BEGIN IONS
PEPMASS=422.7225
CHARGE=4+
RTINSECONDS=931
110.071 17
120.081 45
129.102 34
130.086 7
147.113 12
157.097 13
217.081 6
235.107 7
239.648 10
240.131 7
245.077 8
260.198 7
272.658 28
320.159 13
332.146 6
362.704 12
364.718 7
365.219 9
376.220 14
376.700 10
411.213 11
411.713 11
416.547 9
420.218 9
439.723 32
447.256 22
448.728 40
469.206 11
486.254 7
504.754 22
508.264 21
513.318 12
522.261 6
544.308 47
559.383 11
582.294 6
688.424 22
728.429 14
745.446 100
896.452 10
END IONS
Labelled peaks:
y1 147.113
y4 376.220
y5 447.256
y6 544.308
y6^2 272.658
b3 332.146
b4 469.206
b4^2 235.107
b5 582.294
b6^2 320.159
b7^2 376.700
b8^2 420.218
b9 896.452
b9^2 448.728
b10^2 522.261
y1-18 129.102
y1-17 130.086
b8-18^2 411.213
b9-18^2 439.723
immonium H 110.071
immonium F 120.081
Candidate: HGHHIGLSGFTPAGTAK
Match probability: 99%
Mass error: +1.1 ppm; Cleavages seen: 12 of 16; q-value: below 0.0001
Further peaks fit a co-eluting peptide: VGETVVIK/2 at m/z 422.76, with b2 157.097, y2 260.198, b5 486.254, y5 559.383, y6 688.424, y7 745.446

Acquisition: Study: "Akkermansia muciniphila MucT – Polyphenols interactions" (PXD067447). Sampled organism(s): Akkermansia muciniphila ATCC BAA-835. Recorded for this sample: strain: MucT (ATCC BAA-835); material: cells; medium: basal medium; treatment: vehicle control; time: 21 h. Digestion protease: trypsin. The spectra come from Orbitrap Exploris 480, and fragmentation was by HCD.